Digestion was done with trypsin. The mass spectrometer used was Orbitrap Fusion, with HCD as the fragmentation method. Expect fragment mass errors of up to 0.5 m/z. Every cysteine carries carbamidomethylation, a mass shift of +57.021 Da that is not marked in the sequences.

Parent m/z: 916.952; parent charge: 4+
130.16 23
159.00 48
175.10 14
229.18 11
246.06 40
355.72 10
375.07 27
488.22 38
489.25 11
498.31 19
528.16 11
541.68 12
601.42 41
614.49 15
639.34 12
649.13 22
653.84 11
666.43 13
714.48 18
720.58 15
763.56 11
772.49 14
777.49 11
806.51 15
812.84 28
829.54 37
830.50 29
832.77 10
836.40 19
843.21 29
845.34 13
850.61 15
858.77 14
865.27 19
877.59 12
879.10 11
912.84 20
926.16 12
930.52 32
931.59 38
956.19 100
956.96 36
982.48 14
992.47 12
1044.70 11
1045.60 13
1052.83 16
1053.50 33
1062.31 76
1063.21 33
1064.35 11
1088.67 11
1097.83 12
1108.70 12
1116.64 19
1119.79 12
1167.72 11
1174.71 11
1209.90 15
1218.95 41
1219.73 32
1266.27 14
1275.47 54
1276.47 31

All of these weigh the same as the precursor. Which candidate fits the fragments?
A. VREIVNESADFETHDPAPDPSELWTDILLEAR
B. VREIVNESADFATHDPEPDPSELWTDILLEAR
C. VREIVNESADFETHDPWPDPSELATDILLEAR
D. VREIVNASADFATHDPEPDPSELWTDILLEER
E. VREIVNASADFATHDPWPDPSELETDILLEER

(B)

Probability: 0.99
Fragment assignments: 175.10 y1 | 246.06 y2 | 375.07 y3 | 488.22 y4 | 601.42 y5 | 714.48 y6 | 829.54 y7 | 930.52 y8 | 1116.64 y9 | 1167.72 y20^2 | 498.31 b4 | 666.43 b12^2 | 843.21 b15^2 | 956.19 b17^2 | 1062.31 b19^2 | 1218.95 b22^2 | 812.84 b22^3 | 1275.47 b23^2 | 850.61 b23^3 | 1097.83 b29^3 | 229.18 y2-NH3 | 1266.27 b23-H2O^2 | 159.00 Imm-W | 489.25 y4 M+1